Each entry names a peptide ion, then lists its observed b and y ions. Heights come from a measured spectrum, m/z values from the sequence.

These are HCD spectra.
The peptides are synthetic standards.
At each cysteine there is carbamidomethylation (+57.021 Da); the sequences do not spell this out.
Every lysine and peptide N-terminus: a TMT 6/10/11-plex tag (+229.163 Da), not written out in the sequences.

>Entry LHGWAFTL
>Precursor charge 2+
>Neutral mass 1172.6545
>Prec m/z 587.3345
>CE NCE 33
mz|Int.|ion
132.102|2.00|y1
233.150|20.00|y2
343.254|5.00|b1
362.211|42.99|b4²⁺
380.218|2.00|y3
397.729|100.00|b5²⁺
471.263|14.00|b6²⁺
480.313|8.00|b2
521.787|6.00|b7²⁺
537.335|14.00|b3
723.414|13.00|b4
794.451|24.00|b5
941.519|7.00|b6
//

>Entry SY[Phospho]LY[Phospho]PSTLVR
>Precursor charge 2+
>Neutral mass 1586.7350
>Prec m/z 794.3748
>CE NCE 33
mz|Int.|ion
175.119|100.00|y1
274.187|32.01|y2
317.202|35.01|b1
387.271|24.00|y3
488.319|11.00|y4
560.232|20.00|b2
575.351|5.00|y5
672.404|50.98|y6
673.316|18.01|b3
915.434|8.00|y7
916.346|54.98|b4
1028.518|15.00|y8
1100.430|3.00|b6
1271.547|9.00|y9
1413.631|18.01|b9
//

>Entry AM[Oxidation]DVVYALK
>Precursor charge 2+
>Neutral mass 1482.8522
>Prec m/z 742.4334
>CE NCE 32
mz|Int.|ion
301.207|54.00|b1
376.276|100.00|y1
448.243|11.00|b2
489.360|56.98|y2
560.397|62.01|y3
563.270|83.01|b3
662.338|37.01|b4
723.460|87.99|y4
761.406|41.99|b5
822.529|58.98|y5
921.597|77.00|y6
924.470|20.00|b6
995.507|24.00|b7
1036.624|23.00|y7
1108.591|18.01|b8
1183.659|7.00|y8
//

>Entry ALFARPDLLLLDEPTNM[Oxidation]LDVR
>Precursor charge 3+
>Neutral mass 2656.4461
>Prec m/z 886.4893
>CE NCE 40
mz|Int.|ion
175.119|22.00|y1
274.187|100.00|y2
301.207|12.00|b1
389.214|3.00|y3
394.753|7.00|b5²⁺
414.291|10.00|b2
500.793|46.00|b7²⁺
502.298|3.00|y4
557.335|7.00|b8²⁺
561.360|10.00|b3
613.877|12.00|b9²⁺
632.397|7.00|b4
670.419|13.00|b10²⁺
726.961|6.00|b11²⁺
784.474|31.01|b12²⁺
788.498|2.00|b5
848.995|14.00|b13²⁺
948.046|2.00|b15²⁺
961.477|2.00|y8
1000.578|5.00|b7
1005.067|2.00|b16²⁺
1113.662|1.00|b8
1226.746|2.00|b9
1339.830|3.00|b10
1567.941|6.00|b12
1696.984|2.00|b13
//

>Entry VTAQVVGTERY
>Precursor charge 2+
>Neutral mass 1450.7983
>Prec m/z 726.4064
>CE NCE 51
mz|Int.|ion
182.081|6.00|y1
329.239|52.00|b1
338.182|18.01|y2
412.219|1.00|y7²⁺
430.286|56.01|b2
467.225|3.00|y3
501.323|68.99|b3
568.273|1.00|y4
625.294|4.00|y5
629.382|100.00|b4
724.362|3.00|y6
728.450|15.00|b5
823.431|2.00|y7
827.519|2.00|b6
884.540|1.00|b7
1022.527|1.00|y9
1114.631|1.00|b9
//

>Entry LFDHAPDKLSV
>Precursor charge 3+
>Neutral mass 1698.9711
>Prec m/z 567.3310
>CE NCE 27
mz|Int.|ion
205.118|3.00|y2
343.254|2.00|b1
371.708|100.00|b4²⁺
407.226|72.02|b5²⁺
444.274|50.00|y6²⁺
479.792|15.00|y7²⁺
513.266|4.00|b7²⁺
548.322|4.00|y8²⁺
605.350|31.01|b3
675.460|6.00|y4
742.409|15.00|b4
790.487|3.00|y5
813.446|18.99|b5
887.540|52.00|y6
958.577|3.00|y7
//

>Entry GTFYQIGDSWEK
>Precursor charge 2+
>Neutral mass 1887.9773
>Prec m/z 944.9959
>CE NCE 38
mz|Int.|ion
287.192|21.00|b1
376.276|100.00|y1
388.239|43.99|b2
505.318|36.01|y2
535.308|52.98|b3
691.398|23.00|y3
698.371|41.99|b4
778.430|72.02|y4
826.430|87.99|b5
893.457|18.99|y5
939.514|10.00|b6
950.478|50.98|y6
1063.562|27.00|y7
1111.562|43.99|b8
1191.621|10.00|y8
1198.594|15.00|b9
//

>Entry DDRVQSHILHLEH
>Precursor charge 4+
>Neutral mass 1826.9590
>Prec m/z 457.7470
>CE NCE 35
mz|Int.|ion
156.077|64.01|y1
268.135|15.00|y4²⁺
285.119|10.00|y2
308.666|3.00|b3²⁺
324.677|6.00|y5²⁺
345.197|37.01|b1
356.519|4.00|b7³⁺
398.203|13.00|y3
422.230|6.00|b5²⁺
456.921|2.00|y11³⁺
460.224|5.00|b2
465.746|17.00|b6²⁺
477.595|4.00|b10³⁺
495.264|2.00|y12³⁺
515.290|2.00|b11³⁺
534.275|100.00|b7²⁺
535.262|25.00|y4
558.304|3.00|b12³⁺
590.817|27.00|b8²⁺
647.359|21.00|b9²⁺
648.346|11.00|y5
715.889|2.00|b10²⁺
930.484|1.00|b6
1067.543|2.00|b7
//

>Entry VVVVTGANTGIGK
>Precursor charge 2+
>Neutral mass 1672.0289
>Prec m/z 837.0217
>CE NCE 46
mz|Int.|ion
329.239|100.00|b1
376.276|11.00|y1
428.307|81.98|b2
433.297|26.00|y2
527.375|40.99|b3
546.381|4.00|y3
603.403|7.00|y4
626.444|11.00|b4
704.450|4.00|y5
727.492|3.00|b5
784.513|3.00|b6
818.493|2.00|y6
855.550|1.00|b7
946.552|1.00|y8
1047.600|1.00|y9
//

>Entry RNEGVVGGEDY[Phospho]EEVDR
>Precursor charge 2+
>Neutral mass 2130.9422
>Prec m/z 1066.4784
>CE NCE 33
mz|Int.|ion
175.119|100.00|y1
290.146|9.00|y2
386.271|18.99|b1
389.214|18.01|y3
500.314|7.00|b2
518.257|16.00|y4
621.817|7.00|b10²⁺
629.357|26.00|b3
647.299|2.00|y5
686.378|5.00|b4
743.332|2.00|b11²⁺
785.447|14.00|b5
807.854|3.00|b12²⁺
872.375|9.00|b13²⁺
884.515|20.00|b6
890.329|48.00|y6
921.909|6.00|b14²⁺
941.537|7.00|b7
979.423|15.00|b15²⁺
998.558|5.00|b8
1005.356|8.00|y7
1127.601|8.00|b9
1191.420|6.00|y9
1242.628|45.00|b10
1248.442|17.00|y10
1347.510|7.00|y11
1503.600|14.00|y13
1743.742|4.00|b13
1746.685|6.00|y15
1957.838|18.01|b15
//

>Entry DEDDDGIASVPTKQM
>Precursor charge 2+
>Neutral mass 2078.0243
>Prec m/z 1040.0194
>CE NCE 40
mz|Int.|ion
345.197|48.00|b1
474.240|21.00|b2
589.267|52.00|b3
635.375|21.00|y3
704.294|47.00|b4
736.422|9.00|y4
819.321|68.02|b5
833.475|100.00|y5
876.342|50.98|b6
932.544|6.00|y6
989.426|28.00|b7
1019.576|6.00|y7
1060.463|24.00|b8
1090.613|5.00|y8
1147.495|18.99|b9
1246.564|5.00|b10
//

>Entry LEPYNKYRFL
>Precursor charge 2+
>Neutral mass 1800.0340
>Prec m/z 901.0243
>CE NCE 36
mz|Int.|ion
343.254|58.98|b1
435.271|5.00|y3
472.297|100.00|b2
569.350|5.00|b3
598.335|6.00|y4
602.361|6.00|b6²⁺
665.379|50.00|y8²⁺
729.901|11.00|y9²⁺
732.413|14.00|b4
761.943|13.00|b8²⁺
846.456|6.00|b5
1069.636|6.00|y6
1329.752|89.01|y8
1458.794|26.00|y9
//

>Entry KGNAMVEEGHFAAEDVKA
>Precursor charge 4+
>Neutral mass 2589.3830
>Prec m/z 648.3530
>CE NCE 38
mz|Int.|ion
224.160|7.00|y2²⁺
294.218|1.00|b1²⁺
379.750|3.00|b3²⁺
415.268|6.00|b4²⁺
447.313|21.00|y2
480.789|21.00|b5²⁺
504.606|35.01|b10³⁺
530.323|24.00|b6²⁺
546.381|23.00|y3
553.629|8.00|b11³⁺
577.308|9.00|b12³⁺
587.428|1.00|b1
594.844|35.01|b7²⁺
600.987|3.00|b13³⁺
637.341|1.00|y10²⁺
644.001|2.00|b14³⁺
659.365|35.01|b8²⁺
661.408|17.00|y4
682.344|5.00|b15³⁺
687.876|100.00|b9²⁺
756.406|8.00|b10²⁺
790.451|15.00|y5
861.488|22.00|y6
932.525|17.00|y7
960.570|2.00|b5
1079.593|6.00|y8
1188.681|1.00|b7
1374.745|2.00|b9
//

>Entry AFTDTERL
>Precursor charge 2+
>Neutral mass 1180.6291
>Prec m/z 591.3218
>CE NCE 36
mz|Int.|ion
132.102|16.00|y1
288.203|29.00|y2
301.207|30.00|b1
448.276|17.00|b2
518.293|89.01|y4
525.775|24.00|b7²⁺
549.323|12.00|b3
664.350|100.00|b4
734.368|8.00|y6
765.398|24.00|b5
881.436|13.00|y7
894.441|33.01|b6
//